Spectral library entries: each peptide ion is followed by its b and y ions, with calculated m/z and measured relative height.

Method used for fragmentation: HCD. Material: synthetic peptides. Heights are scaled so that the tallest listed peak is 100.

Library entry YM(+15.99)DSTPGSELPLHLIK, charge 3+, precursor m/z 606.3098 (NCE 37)
147.113 34 y1
260.197 12 y2
311.106 24 b2
360.742 24 y6++
373.281 12 y3
426.133 28 b3
510.340 26 y4
513.165 6 b4
602.358 14 y11++
614.213 13 b5
623.424 13 y5
711.265 3 b6
720.477 100 y6
768.287 3 b7
833.561 19 y7
962.603 5 y8
984.362 4 b9
1049.635 7 y9
1106.657 13 y10
1203.710 12 y11

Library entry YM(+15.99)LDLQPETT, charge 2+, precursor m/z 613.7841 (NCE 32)
120.066 41 y1
221.113 72 y2
311.106 57 b2
447.209 100 y4
539.217 50 b4
780.360 57 b6

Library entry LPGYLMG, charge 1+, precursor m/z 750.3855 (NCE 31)
207.080 7 y2
211.144 15 b2
268.166 13 b3
431.229 100 b4
544.313 43 b5
637.301 3 y6

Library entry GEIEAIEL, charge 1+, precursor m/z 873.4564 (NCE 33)
132.102 2 y1
187.071 43 b2
261.145 10 y2
300.155 66 b3
374.229 4 y3
429.198 43 b4
500.235 100 b5
613.319 18 b6
742.362 4 b7

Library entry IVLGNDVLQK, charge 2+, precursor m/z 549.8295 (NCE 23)
147.113 9 y1
213.160 93 b2
275.171 4 y2
326.244 13 b3
383.265 2 b4
388.255 3 y3
443.753 44 y8++
487.324 3 y4
493.287 9 y9++
602.351 2 y5
612.335 2 b6
716.394 6 y6
773.415 34 y7
886.499 100 y8
985.568 7 y9

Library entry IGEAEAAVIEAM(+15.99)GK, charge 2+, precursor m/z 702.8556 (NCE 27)
147.113 4 y1
171.113 80 b2
204.134 24 y2
300.155 100 b3
351.170 33 y3
371.193 65 b4
422.207 49 y4
500.235 33 b5
551.249 54 y5
571.272 34 b6
642.309 29 b7
664.333 87 y6
741.378 28 b8
763.402 56 y7
834.439 58 y8
854.462 7 b9
905.476 54 y9
1034.519 20 y10
1105.556 8 y11

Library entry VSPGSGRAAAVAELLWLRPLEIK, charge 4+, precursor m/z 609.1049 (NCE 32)
147.113 19 y1
187.108 26 b2
260.197 36 y2
427.728 2 b10++
434.784 2 y7++
527.824 7 y8++
599.376 6 y5
640.908 9 y10++
690.386 5 b15++
698.413 10 y19+++
705.429 7 y11++
717.420 61 y20+++
740.948 14 y12++
749.771 100 y21+++
778.781 18 y22+++
790.482 6 y13++
868.561 5 y7
1054.641 11 y8

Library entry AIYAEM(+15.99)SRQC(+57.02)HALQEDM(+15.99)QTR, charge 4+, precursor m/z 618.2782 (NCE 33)
185.128 31 b2
348.192 5 b3
404.225 4 y3
551.261 14 y4
666.288 6 y5
682.298 12 b11++
684.628 10 y16+++
708.307 26 y17+++
732.315 4 b18+++
762.661 100 y18+++
795.330 14 y6
923.389 18 y7
1036.473 17 y8
1107.510 8 y9

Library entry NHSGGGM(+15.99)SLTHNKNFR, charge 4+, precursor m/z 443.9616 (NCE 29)
175.119 20 y1
252.109 35 b2
322.187 9 y2
329.124 2 b7++
339.141 9 b3
339.688 7 y5++
396.163 3 b4
408.217 45 y6++
436.230 26 y3
453.184 8 b5
458.741 70 y7++
510.206 100 b6
515.283 27 y8++
558.799 100 y9++
564.325 18 y4
632.317 4 y10++
657.241 3 b7
678.368 42 y5
744.273 7 b8
815.427 11 y6
916.475 11 y7

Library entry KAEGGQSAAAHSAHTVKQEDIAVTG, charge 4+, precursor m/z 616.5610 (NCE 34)
177.087 100 y2
200.139 5 b2
276.155 4 y3
286.145 1 b6++
329.182 6 b3
365.180 1 b8++
386.203 2 b4
400.698 1 b9++
435.209 2 b14+++
436.217 1 b10++
443.225 2 b5
468.892 1 b15+++
504.746 5 b11++
544.613 1 b17+++
548.263 7 b12++
571.283 3 b6
583.781 4 b13++
587.299 4 b18+++
630.314 12 b19+++
649.341 1 y12++
652.311 9 b14++
658.315 4 b7
668.656 28 b20+++
674.340 1 y20+++
693.347 6 y21+++
702.834 7 b15++
706.351 12 b21+++
729.353 5 b8
730.030 20 b22+++
752.369 12 b16++
763.052 3 b23+++
800.390 3 b9
816.416 4 b17++
871.427 7 b10
880.445 2 b18++
944.967 3 b19++
1002.480 5 b20++
1008.486 2 b11
1094.541 1 b22++
1166.555 1 b13

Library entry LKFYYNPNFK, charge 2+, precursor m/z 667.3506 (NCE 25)
147.113 4 y1
242.186 58 b2
294.181 4 y2
389.255 19 b3
408.224 1 y3
505.277 20 y4
520.764 1 b8++
546.761 2 y8++
552.318 6 b4
594.298 1 b9++
610.809 37 y9++
619.320 13 y5
715.381 4 b5
782.383 22 y6
829.424 4 b6
926.477 1 b7
945.446 33 y7
1040.520 2 b8
1092.515 100 y8
1187.588 2 b9
1220.610 1 y9

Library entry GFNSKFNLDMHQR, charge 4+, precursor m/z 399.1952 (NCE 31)
175.119 45 y1
205.097 26 b2
220.622 52 y3++
286.142 100 y4++
303.178 77 y2
319.140 2 b3
343.656 16 y5++
396.870 9 y9+++
425.880 17 y10+++
440.236 99 y3
457.219 24 y7++
463.895 19 y11+++
530.753 67 y8++
571.277 69 y4
594.801 24 y9++
638.317 24 y10++
686.304 81 y5
799.388 27 y6
913.431 27 y7
1060.499 12 y8

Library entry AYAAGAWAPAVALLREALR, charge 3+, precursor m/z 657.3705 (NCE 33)
175.119 7 y1
235.108 44 b2
288.203 1 y2
306.145 32 b3
359.240 3 y3
377.182 3 b4
434.203 4 b5
471.298 1 y8++
488.283 1 y4
505.241 3 b6
520.832 1 y9++
556.351 1 y10++
604.877 38 y11++
640.396 42 y12++
691.320 1 b7
733.436 78 y13++
762.357 1 b8
768.954 27 y14++
797.465 100 y15++
832.983 70 y16++
868.502 64 y17++
941.589 1 y8
950.034 1 y18++
1040.657 1 y9
1208.747 3 y11
1279.784 1 y12